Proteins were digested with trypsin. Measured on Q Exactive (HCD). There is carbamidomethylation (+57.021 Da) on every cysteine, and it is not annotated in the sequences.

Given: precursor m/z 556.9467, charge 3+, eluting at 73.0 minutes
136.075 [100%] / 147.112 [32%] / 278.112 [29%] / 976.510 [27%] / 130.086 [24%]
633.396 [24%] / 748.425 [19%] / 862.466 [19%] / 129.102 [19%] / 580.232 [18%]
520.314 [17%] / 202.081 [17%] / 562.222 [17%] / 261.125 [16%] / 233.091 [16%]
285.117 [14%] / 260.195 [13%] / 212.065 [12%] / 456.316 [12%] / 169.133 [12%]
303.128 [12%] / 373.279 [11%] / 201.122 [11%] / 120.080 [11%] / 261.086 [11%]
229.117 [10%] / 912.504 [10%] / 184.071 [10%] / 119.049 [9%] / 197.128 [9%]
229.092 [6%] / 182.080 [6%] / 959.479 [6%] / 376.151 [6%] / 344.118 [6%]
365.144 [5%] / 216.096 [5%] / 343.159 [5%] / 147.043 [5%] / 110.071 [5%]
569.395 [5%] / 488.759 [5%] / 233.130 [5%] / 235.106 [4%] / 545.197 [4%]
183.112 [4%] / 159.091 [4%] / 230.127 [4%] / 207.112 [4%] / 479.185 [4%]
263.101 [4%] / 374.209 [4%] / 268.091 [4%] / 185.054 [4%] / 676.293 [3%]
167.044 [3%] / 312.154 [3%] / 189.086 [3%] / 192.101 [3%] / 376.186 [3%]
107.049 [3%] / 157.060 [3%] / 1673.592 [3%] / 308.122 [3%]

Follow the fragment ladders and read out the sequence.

Neutral precursor mass: 1667.818 Da, from m/z 556.9467 at charge 3+.

From the C-terminus, the y series, with water plus one proton (19.018) as its origin:
y1 147.112: +128.094 = K
y2 260.195: +113.083 = L/I
y3 373.279: +113.084 = L/I
y4 520.314: +147.035 = M(+15.99)
y5 633.396: +113.082 = L/I
y6 748.425: +115.029 = D
y7 862.466: +114.041 = N
y8 976.510: +114.044 = N
From the last y ion up to MH+: 692.32 = unidentified residues

Reading the b ions from the N-terminus, with a proton (1.007) as the start:
b2 278.112: +277.105 = a gap that fits N + Y (order open)
b3 365.144: +87.032 = S
b4 479.185: +114.041 = N
b5 580.232: +101.047 = T

Across the two ladders, b 580.232 to the complement of y 976.510: 113.09 = L/I

What the steps support is [277.105 Da]SNTLNNDLM(ox)LLK; they leave the rest open. Mass does not tell L from I, so L stands for either.

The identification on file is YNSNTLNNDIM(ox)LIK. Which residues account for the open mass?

The gap of 277.105 is YN, calculated 277.106.
Total: 1667.819 Da calculated, 1667.818 Da from the precursor.

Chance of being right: 0.99
Ions assigned: 147.112 y1, 260.195 y2, 373.279 y3, 520.314 y4, 633.396 y5, 748.425 y6, 862.466 y7, 976.510 y8, 488.759 y8++, 278.112 b2, 365.144 b3, 479.185 b4, 580.232 b5, 129.102 y1-H2O, 130.086 y1-NH3, 456.316 y4-CH4SO, 569.395 y5-CH4SO, 912.504 y8-CH4SO, 959.479 y8-NH3, 261.086 b2-NH3, 562.222 b5-H2O, 676.293 b6-NH3, 184.071 internal NS-H2O, 201.122 internal DI-CO, 202.081 internal NS, 216.096 internal NT, 229.092 internal NN, 229.117 internal DI, 233.130 internal IM(ox)-CO, 261.125 internal IM(ox), 285.117 internal SNT-H2O, 303.128 internal SNT, 343.159 internal NDI, 344.118 internal NND, 374.209 internal IM(ox)L, 376.151 internal DIM(ox), 136.075 Y immonium